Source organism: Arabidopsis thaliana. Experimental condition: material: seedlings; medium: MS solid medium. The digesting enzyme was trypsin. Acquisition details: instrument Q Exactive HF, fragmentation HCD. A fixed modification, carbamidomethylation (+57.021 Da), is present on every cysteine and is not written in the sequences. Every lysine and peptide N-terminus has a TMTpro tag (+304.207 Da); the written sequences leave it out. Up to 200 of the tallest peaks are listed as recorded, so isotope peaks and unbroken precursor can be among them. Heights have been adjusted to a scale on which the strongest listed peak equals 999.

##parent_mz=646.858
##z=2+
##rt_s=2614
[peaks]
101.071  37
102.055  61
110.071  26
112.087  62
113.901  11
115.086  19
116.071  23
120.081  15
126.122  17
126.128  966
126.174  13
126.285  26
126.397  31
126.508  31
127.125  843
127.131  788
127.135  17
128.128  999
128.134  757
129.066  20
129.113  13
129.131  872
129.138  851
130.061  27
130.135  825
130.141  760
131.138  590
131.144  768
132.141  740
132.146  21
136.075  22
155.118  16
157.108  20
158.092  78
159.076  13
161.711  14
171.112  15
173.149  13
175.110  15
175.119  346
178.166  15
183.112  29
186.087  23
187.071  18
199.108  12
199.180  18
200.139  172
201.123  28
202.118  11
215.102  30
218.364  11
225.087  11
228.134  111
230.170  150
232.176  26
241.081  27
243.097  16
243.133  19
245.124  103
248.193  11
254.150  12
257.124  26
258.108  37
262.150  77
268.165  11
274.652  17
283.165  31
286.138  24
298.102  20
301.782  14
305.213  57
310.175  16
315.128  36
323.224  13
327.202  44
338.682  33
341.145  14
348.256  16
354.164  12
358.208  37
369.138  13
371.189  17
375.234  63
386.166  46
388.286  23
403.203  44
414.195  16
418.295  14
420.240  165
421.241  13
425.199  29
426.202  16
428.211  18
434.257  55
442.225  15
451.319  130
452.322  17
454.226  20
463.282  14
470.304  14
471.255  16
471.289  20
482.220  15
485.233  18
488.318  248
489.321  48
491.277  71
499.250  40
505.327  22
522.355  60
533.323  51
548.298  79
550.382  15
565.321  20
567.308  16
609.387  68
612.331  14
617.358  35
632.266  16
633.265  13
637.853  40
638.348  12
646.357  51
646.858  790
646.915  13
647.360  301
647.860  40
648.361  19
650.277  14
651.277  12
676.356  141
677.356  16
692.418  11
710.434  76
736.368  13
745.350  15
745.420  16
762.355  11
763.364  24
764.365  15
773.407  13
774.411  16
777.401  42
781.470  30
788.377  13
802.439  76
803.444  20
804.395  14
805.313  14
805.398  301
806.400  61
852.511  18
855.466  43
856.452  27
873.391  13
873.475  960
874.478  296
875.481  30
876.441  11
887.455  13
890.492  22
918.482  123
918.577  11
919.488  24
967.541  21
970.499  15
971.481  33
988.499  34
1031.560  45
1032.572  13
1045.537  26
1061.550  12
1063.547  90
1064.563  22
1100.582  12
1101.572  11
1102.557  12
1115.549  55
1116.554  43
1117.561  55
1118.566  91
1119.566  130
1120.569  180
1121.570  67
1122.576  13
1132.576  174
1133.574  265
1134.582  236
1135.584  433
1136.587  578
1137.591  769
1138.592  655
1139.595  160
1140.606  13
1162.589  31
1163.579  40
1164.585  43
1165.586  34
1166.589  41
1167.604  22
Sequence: DAGQELLSR (high)
PTMs: only the fixed ones
Chemical formula: C48[13C]7H94N14[15N]2O19
Calculated mass: 1291.7057 Da
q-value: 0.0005
Measured neutral mass: 1291.701 Da
Peak identities: 128.128 -> reporter, 126.128 -> reporter, 873.475 -> y8, 129.131 -> reporter, 129.138 -> reporter, 127.125 -> reporter, 130.135 -> reporter, 646.858 -> precursor²⁺, 127.131 -> reporter, 131.144 -> reporter, 130.141 -> reporter, 128.134 -> reporter, 132.141 -> reporter, 131.138 -> reporter, 175.119 -> y1, 805.398 -> b5, 647.360 -> precursor²⁺ iso1, 874.478 -> y8 iso1, 488.318 -> y4, 420.240 -> b1, 676.356 -> b4, 918.482 -> b6, 245.124 -> y2-NH3, 548.298 -> b3, 158.092 -> y1-NH3, 262.150 -> y2, 802.439 -> y7, 491.277 -> b2, 375.234 -> y3, 112.087 -> R-NH3 immonium, 102.055 -> E immonium, 806.400 -> b5 iso1, 305.213 -> whole tag, 489.321 -> y4 iso1, 386.166 -> internal-AGQE, 1031.560 -> b7, 855.466 -> y8-H2O, 777.401 -> a5, 647.860 -> precursor²⁺ iso2, 637.853 -> precursor-H2O²⁺, 101.071 -> Q immonium, 358.208 -> y3-NH3, 315.128 -> internal-GQE, 617.358 -> y5, 875.481 -> y8 iso2, 856.452 -> y8-NH3, 257.124 -> internal-AGQ, 919.488 -> b6 iso1, 890.492 -> a6, 132.146 -> reporter, 471.289 -> y4-NH3, 157.108 -> y1-H2O, 803.444 -> y7 iso1, 648.361 -> a4, 428.211 -> internal-GQEL, 127.135 -> reporter, 126.122 -> reporter, 371.189 -> internal-QEL, 677.356 -> b4 iso1, 745.420 -> y6, 463.282 -> a2, 470.304 -> y4-H2O, 421.241 -> b1 iso1, 1032.572 -> b7 iso1, 129.113 -> R immonium, 788.377 -> b5-NH3, 1100.582 -> b8-H2O, 1101.572 -> b8-NH3